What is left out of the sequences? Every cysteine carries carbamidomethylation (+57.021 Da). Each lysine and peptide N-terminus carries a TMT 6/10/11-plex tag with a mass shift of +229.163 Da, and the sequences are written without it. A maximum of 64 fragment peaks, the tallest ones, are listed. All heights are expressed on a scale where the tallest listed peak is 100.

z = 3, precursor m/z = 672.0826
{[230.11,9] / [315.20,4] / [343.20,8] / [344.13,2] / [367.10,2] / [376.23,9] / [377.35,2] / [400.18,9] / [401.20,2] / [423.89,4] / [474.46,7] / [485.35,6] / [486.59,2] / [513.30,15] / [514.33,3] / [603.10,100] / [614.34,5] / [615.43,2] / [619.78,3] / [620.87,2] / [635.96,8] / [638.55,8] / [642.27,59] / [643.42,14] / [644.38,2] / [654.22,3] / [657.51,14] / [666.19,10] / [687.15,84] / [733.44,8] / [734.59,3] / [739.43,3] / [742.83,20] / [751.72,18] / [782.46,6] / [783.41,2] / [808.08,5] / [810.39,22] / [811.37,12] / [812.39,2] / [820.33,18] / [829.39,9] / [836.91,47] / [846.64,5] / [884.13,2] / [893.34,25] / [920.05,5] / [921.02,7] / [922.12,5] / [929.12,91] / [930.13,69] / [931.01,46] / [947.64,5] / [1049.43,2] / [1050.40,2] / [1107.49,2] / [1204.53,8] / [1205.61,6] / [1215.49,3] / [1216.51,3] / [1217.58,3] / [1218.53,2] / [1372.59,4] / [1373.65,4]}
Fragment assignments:
376.23: y1
733.44: y2
846.64: y3
423.89: y3^2
947.64: y4
474.46: y4^2
1107.49: y5
1204.53: y6
603.10: y6^2
638.55: y7^2
687.15: y8^2
751.72: y9^2
808.08: y10^2
836.91: y11^2
343.20: b1
400.18: b2
513.30: b3
642.27: b4
739.43: b5
810.39: b6
820.33: b11^2
315.20: a1
485.35: a3
614.34: a4
742.83: y9-NH3^2 or y9-H2O^2
666.19: p-H2O^3
377.35: y1 isotope
401.20: b2 isotope
514.33: b3 isotope
643.42: b4 isotope
734.59: y2 isotope
811.37: b6 isotope
1205.61: y6 isotope
Ranking: {"LGIEPAPCTLKK": "99%"}
Modifications: only the fixed ones
Chemical formula: C83[13C]12H163N18[15N]3O23S
Monoisotopic mass: 2013.2265 Da
Error: -0.3 ppm
Bonds covered: 11 of 11
Protein: Ribose-phosphate pyrophosphokinase 1 (PRS1, P32895)
Taxon: Saccharomyces cerevisiae
Residues whose order the peaks leave open: none

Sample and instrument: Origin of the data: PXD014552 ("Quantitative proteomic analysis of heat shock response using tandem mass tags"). The sample was prepared from Saccharomyces cerevisiae. Yeast proteome changes during the heat shock response were quantified with TMT 2-plex labelling to assess the precision of peptide-level quantitation using multinotch MS3. Each labelled mix combines two conditions, was fractionated by basic-pH reversed-phase chromatography, and was analysed as a series of fractions; three such experiments were run. Reduction (TCEP), alkylation (iodoacetamide), chloroform-methanol cleanup, trypsin digestion, Sep-Pak desalting, TMT 2-plex labelling, basic-pH C18 fractionation into super-fractions, nano-LC C18 on Orbitrap Fusion/Lumos with CID MS2 ion trap and SPS-HCD MS3 (multinotch). The sample: run type: fraction series; method: TMT 2-plex, multinotch SPS-MS3, Orbitrap Fusion; fraction: fraction 5. Fragment masses are of low resolution, good to about 0.5 m/z.